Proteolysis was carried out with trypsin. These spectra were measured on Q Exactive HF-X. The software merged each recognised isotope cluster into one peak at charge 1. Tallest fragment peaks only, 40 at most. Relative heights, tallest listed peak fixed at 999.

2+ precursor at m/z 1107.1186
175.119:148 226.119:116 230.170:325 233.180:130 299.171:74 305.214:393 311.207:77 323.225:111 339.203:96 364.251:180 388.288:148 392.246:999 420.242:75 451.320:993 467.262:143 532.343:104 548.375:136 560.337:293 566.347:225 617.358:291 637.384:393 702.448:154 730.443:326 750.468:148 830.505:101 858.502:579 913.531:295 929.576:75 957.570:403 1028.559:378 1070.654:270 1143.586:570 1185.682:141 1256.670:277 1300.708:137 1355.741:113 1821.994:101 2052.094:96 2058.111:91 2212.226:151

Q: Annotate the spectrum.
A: 451.320 y1, 566.347 y2, 637.384 y3, 750.468 y4, 913.531 y5, 1028.559 y6, 1143.586 y7, 1256.670 y8, 1355.741 y9, 1821.994 y14, 392.246 b1, 560.337 b3, 617.358 b4, 730.443 b5, 858.502 b6, 957.570 b7, 1070.654 b8, 1185.682 b9, 1300.708 b10, 364.251 a1, 532.343 a3, 702.448 a5, 830.505 a6, 929.576 a7, 226.119 int PAG, 299.171 int GLQ, 339.203 int PAGL, 467.262 int PAGLQ, 305.214 whole tag

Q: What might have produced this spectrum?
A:
  (tmtpro)-SPAGLQVLN(deam)DYLADK(tmtpro) (99%)

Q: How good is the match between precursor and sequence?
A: The calculated m/z comes out at 1107.1191, for an error of -0.5 ppm.

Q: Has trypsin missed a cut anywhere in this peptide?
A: Zero missed sites.

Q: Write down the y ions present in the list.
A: y1, y2, y3, y4, y5, y6, y7, y8, y9 and y14.

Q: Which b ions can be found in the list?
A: b1, b3, b4, b5, b6, b7, b8, b9 and b10.